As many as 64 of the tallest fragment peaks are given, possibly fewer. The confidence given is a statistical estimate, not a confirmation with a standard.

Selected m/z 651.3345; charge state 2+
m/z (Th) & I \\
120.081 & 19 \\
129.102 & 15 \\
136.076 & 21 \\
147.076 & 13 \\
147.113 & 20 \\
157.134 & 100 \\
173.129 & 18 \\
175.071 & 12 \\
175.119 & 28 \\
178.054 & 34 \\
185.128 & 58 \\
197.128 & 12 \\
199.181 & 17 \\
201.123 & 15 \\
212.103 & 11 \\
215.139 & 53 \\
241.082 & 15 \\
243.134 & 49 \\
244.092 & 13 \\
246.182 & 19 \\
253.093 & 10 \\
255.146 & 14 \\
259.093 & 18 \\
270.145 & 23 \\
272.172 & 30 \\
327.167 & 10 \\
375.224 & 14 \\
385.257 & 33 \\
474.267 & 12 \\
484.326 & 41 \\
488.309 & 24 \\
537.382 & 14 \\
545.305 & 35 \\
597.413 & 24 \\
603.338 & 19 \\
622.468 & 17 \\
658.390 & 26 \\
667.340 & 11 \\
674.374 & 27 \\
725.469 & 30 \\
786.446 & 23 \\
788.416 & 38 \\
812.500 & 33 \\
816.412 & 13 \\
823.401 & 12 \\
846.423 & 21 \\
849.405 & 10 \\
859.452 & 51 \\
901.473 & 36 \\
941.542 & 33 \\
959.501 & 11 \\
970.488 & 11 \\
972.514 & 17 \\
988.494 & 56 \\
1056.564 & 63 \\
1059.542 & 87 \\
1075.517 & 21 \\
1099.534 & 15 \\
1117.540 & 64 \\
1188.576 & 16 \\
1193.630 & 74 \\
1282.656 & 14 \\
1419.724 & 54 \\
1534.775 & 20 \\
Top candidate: not identified

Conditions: Source organism: Mus musculus. Mouse spermatogonial stem cells were differentiated in vitro for 48 h by co-culture with testicular somatic cells, and lysates were used for pull-down with biotinylated histone H3 peptides. Unmodified H3, H3K9me2 and H3S10ph peptide baits (three replicates each) were compared to identify modification-specific binding proteins. Sample details: strain: EGFP-SSC cell line; material: spermatogonial stem cell lysate; time: 48 h differentiation co-culture; extract: biotin-streptavidin peptide pull-down, on-bead digest. The protease used was trypsin. The instrument in this experiment was Orbitrap Fusion Lumos. Note that fragments of known charge are reported as if singly charged.